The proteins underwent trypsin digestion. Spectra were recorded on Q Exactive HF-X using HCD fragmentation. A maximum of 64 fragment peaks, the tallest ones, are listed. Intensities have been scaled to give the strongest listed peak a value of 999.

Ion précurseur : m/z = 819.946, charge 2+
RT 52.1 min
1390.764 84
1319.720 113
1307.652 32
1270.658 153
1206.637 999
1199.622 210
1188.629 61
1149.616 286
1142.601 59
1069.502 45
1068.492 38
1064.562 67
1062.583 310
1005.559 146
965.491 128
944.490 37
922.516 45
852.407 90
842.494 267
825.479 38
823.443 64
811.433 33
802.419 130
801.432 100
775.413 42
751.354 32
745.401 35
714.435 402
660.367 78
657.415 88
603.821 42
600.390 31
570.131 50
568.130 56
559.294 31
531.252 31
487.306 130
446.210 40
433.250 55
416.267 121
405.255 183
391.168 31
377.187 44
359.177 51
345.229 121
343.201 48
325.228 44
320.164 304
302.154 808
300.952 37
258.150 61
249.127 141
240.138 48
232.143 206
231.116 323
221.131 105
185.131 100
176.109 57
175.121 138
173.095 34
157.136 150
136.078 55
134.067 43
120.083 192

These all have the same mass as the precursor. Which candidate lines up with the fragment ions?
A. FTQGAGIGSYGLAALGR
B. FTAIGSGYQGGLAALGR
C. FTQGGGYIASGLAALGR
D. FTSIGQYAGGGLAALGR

Answer: B

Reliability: 0.99
Annotated peaks:
F immonium: 120.083
Y immonium: 136.078
internal AI-CO: 157.136
internal TA: 173.095
y1: 175.121
internal AI: 185.131
a2: 221.131
b2-H2O: 231.116
y2: 232.143
internal IGS-H2O: 240.138
b2: 249.127
internal IGS: 258.150
b3-H2O: 302.154
b3: 320.164
internal TAIG: 343.201
y3: 345.229
a4: 405.255
y4: 416.267
b4: 433.250
y5: 487.306
b6-H2O: 559.294
y6: 600.390
y13²⁺: 603.821
y7: 657.415
y14²⁺: 660.367
y8: 714.435
parent-NH3²⁺: 811.433
y9: 842.494
y10: 1005.559
y11: 1062.583
y12: 1149.616
y13-H2O: 1188.629
y13: 1206.637
y14: 1319.720
y15: 1390.764